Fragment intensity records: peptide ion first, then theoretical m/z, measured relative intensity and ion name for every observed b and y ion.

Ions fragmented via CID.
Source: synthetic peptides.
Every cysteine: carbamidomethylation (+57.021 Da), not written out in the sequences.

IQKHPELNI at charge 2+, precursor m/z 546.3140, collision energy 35
242.150 ... 21 <b2>
246.145 ... 9 <y2>
254.156 ... 1 <b4(2+)>
359.229 ... 5 <y3>
361.695 ... 1 <y6(2+)>
367.203 ... 1 <b6(2+)>
370.245 ... 6 <b3>
423.745 ... 10 <b7(2+)>
425.743 ... 5 <y7(2+)>
480.767 ... 96 <b8(2+)>
488.271 ... 2 <y4>
489.772 ... 100 <y8(2+)>
507.304 ... 11 <b4>
585.324 ... 47 <y5>
604.357 ... 3 <b5>
722.383 ... 18 <y6>
733.399 ... 13 <b6>
846.483 ... 21 <b7>
850.478 ... 52 <y7>
960.526 ... 5 <b8>
978.537 ... 4 <y8>

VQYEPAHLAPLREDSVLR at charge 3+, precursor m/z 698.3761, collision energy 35
228.134 ... 3 <b2>
288.203 ... 1 <y2>
295.169 ... 1 <y5(2+)>
387.271 ... 1 <y3>
391.198 ... 2 <b3>
413.198 ... 1 <b7(2+)>
437.741 ... 1 <y7(2+)>
469.740 ... 1 <b8(2+)>
474.303 ... 3 <y4>
494.283 ... 1 <y8(2+)>
505.259 ... 1 <b9(2+)>
520.240 ... 2 <b4>
542.809 ... 2 <y9(2+)>
578.328 ... 3 <y10(2+)>
589.330 ... 1 <y5>
610.327 ... 1 <b11(2+)>
617.293 ... 1 <b5>
634.870 ... 2 <y11(2+)>
688.330 ... 3 <b6>
688.378 ... 3 <b12(2+)>
703.399 ... 1 <y12(2+)>
718.373 ... 1 <y6>
738.918 ... 1 <y13(2+)>
787.444 ... 25 <y14(2+)>
810.412 ... 2 <b14(2+)>
825.389 ... 1 <b7>
851.965 ... 8 <y15(2+)>
874.474 ... 1 <y7>
903.463 ... 1 <b16(2+)>
933.497 ... 100 <y16(2+)>
938.473 ... 1 <b8>
960.005 ... 1 <b17(2+)>
987.558 ... 1 <y8>
997.526 ... 1 <y17(2+)>
1009.510 ... 1 <b9>
1084.611 ... 1 <y9>
1106.563 ... 1 <b10>
1155.648 ... 1 <y10>
1219.647 ... 1 <b11>
1268.732 ... 1 <y11>
1405.791 ... 1 <y12>

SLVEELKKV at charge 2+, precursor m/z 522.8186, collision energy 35
201.123 ... 49 <b2>
246.181 ... 24 <y2>
300.192 ... 14 <b3>
373.226 ... 6 <y6(2+)>
374.276 ... 15 <y3>
400.232 ... 1 <b7(2+)>
422.761 ... 100 <y7(2+)>
429.234 ... 8 <b4>
464.279 ... 16 <b8(2+)>
479.303 ... 10 <y8(2+)>
487.360 ... 17 <y4>
558.277 ... 11 <b5>
616.403 ... 23 <y5>
671.361 ... 25 <b6>
745.445 ... 57 <y6>
799.456 ... 9 <b7>
844.514 ... 59 <y7>
927.551 ... 12 <b8>
957.598 ... 1 <y8>

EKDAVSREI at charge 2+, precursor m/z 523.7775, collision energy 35
258.145 ... 9 <b2>
261.145 ... 1 <y2>
272.142 ... 2 <b5(2+)>
373.172 ... 16 <b3>
393.709 ... 1 <b7(2+)>
395.209 ... 2 <y7(2+)>
417.246 ... 12 <y3>
444.209 ... 7 <b4>
458.230 ... 54 <b8(2+)>
459.256 ... 39 <y8(2+)>
504.278 ... 100 <y4>
543.277 ... 8 <b5>
603.346 ... 41 <y5>
630.309 ... 2 <b6>
674.383 ... 34 <y6>
786.410 ... 6 <b7>
789.410 ... 89 <y7>
915.453 ... 3 <b8>
917.505 ... 2 <y8>

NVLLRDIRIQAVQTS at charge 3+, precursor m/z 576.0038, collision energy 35
207.098 ... 5 <y2>
214.119 ... 1 <b2>
327.203 ... 1 <b3>
335.156 ... 4 <y3>
356.211 ... 1 <b6(2+)>
412.753 ... 1 <b7(2+)>
434.225 ... 1 <y4>
440.287 ... 1 <b4>
451.756 ... 1 <y8(2+)>
490.804 ... 16 <b8(2+)>
505.262 ... 2 <y5>
508.298 ... 2 <y9(2+)>
596.388 ... 1 <b5>
611.375 ... 4 <b10(2+)>
633.320 ... 1 <y6>
646.893 ... 8 <b11(2+)>
696.428 ... 37 <b12(2+)>
700.404 ... 2 <y12(2+)>
711.415 ... 46 <b6>
746.404 ... 1 <y7>
756.946 ... 13 <y13(2+)>
760.457 ... 100 <b13(2+)>
806.481 ... 1 <y14(2+)>
810.981 ... 54 <b14(2+)>
824.499 ... 1 <b7>
902.505 ... 10 <y8>
980.600 ... 1 <b8>
1015.589 ... 1 <y9>

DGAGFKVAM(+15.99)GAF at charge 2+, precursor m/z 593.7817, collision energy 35
166.086 ... 1 <y1>
173.056 ... 1 <b2>
237.123 ... 2 <y2>
244.093 ... 4 <b3>
288.642 ... 1 <b6(2+)>
294.145 ... 7 <y3>
301.114 ... 3 <b4>
338.177 ... 1 <b7(2+)>
370.194 ... 1 <y7(2+)>
373.695 ... 1 <b8(2+)>
441.180 ... 10 <y4>
443.728 ... 2 <y8(2+)>
447.213 ... 3 <b9(2+)>
448.183 ... 16 <b5>
472.239 ... 1 <y9(2+)>
475.724 ... 33 <b10(2+)>
507.758 ... 3 <y10(2+)>
511.242 ... 100 <b11(2+)>
512.217 ... 62 <y5>
536.268 ... 2 <y11(2+)>
576.278 ... 11 <b6>
611.286 ... 6 <y6>
675.346 ... 9 <b7>
739.381 ... 20 <y7>
746.383 ... 18 <b8>
886.449 ... 5 <y8>
893.419 ... 38 <b9>
943.471 ... 12 <y9>
950.440 ... 7 <b10>
1014.508 ... 1 <y10>
1021.477 ... 34 <b11>

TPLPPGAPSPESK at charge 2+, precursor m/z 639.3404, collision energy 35
199.108 ... 2 <b2>
234.145 ... 5 <y2>
312.192 ... 16 <b3>
322.666 ... 1 <y6(2+)>
358.185 ... 1 <y7(2+)>
363.187 ... 1 <y3>
409.245 ... 3 <b4>
435.222 ... 7 <y9(2+)>
460.240 ... 3 <y4>
483.748 ... 100 <y10(2+)>
506.297 ... 1 <b5>
540.290 ... 23 <y11(2+)>
547.272 ... 1 <y5>
588.817 ... 3 <y12(2+)>
634.356 ... 1 <b7>
644.325 ... 3 <y6>
715.362 ... 2 <y7>
731.409 ... 1 <b8>
772.384 ... 4 <y8>
818.441 ... 3 <b9>
869.436 ... 30 <y9>
915.493 ... 1 <b10>
966.489 ... 67 <y10>
1044.536 ... 9 <b11>
1079.573 ... 5 <y11>
1131.568 ... 2 <b12>

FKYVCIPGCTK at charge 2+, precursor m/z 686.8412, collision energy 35
248.160 ... 1 <y2>
276.171 ... 24 <b2>
338.178 ... 1 <y6(2+)>
349.670 ... 1 <b5(2+)>
406.212 ... 1 <b6(2+)>
408.191 ... 2 <y3>
418.194 ... 1 <y7(2+)>
439.234 ... 21 <b3>
465.213 ... 4 <y4>
483.249 ... 1 <b8(2+)>
538.302 ... 20 <b4>
549.260 ... 2 <y9(2+)>
562.265 ... 94 <y5>
563.265 ... 23 <b9(2+)>
613.307 ... 17 <y10(2+)>
613.788 ... 17 <b10(2+)>
675.349 ... 18 <y6>
698.333 ... 6 <b5>
811.417 ... 48 <b6>
835.380 ... 63 <y7>
908.470 ... 2 <b7>
934.448 ... 50 <y8>
965.491 ... 1 <b8>
1097.512 ... 100 <y9>
1125.522 ... 3 <b9>
1225.607 ... 1 <y10>
1226.570 ... 3 <b10>